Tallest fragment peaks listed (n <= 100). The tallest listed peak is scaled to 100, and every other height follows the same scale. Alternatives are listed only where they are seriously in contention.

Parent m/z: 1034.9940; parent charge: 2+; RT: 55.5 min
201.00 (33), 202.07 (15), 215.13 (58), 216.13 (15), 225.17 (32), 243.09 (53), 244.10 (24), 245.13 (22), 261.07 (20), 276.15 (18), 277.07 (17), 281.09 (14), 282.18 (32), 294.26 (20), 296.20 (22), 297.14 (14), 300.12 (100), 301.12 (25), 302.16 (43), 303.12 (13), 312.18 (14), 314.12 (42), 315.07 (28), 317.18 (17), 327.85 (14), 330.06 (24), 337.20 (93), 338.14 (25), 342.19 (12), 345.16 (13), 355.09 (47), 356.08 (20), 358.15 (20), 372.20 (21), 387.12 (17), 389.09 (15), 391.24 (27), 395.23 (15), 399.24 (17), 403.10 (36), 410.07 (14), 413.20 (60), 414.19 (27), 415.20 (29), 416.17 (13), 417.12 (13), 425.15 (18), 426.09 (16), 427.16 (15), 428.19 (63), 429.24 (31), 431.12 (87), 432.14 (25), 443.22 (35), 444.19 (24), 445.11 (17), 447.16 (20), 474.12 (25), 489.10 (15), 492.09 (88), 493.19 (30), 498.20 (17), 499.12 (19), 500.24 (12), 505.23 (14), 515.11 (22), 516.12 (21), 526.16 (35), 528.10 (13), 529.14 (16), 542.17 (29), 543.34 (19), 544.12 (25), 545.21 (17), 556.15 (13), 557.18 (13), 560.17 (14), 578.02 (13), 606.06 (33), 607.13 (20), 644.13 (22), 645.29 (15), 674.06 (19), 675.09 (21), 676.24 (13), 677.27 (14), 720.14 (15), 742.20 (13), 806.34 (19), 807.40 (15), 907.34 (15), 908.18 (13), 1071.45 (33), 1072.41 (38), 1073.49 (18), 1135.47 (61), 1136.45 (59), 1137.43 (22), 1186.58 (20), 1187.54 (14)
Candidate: EIGMIFQDPMTSLNPTM[+15.9949]K
Confidence: near certain
Modifications: oxidation on M17
Chemical formula: C89H145N21O29S3
Monoisotopic mass: 2067.9679 Da
Bond coverage: 9 of 17
Species: Bacillus subtilis
Measured neutral mass: 2067.973 Da
Order not shown by the fragments: E1-I2, F6-D8, P9-M10, S12-N14, T16-K18
Annotation: 215.13 (a2) | 243.09 (b2) | 282.18 (b3-H2O) | 300.12 (b3) | 395.23 (y3) | 403.10 (a4) | 413.20 (b4-H2O) | 431.12 (b4) | 432.14 (b4 iso1) | 492.09 (y4) | 493.19 (y4 iso1) | 526.16 (b5-H2O) | 544.12 (b5) | 806.34 (y7) | 907.34 (y8) | 1135.47 (y10)

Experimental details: The origin of the sample is Bacillus subtilis subsp. subtilis NCIB 3610 = ATCC 6051 = DSM 10. Sample details: strain: NCIB 3610; material: pellicle biofilm cells; time: 28 h. Enzyme: trypsin. Precursors were fragmented using HCD. Fragments were measured at unit resolution, so match them within 0.5 m/z.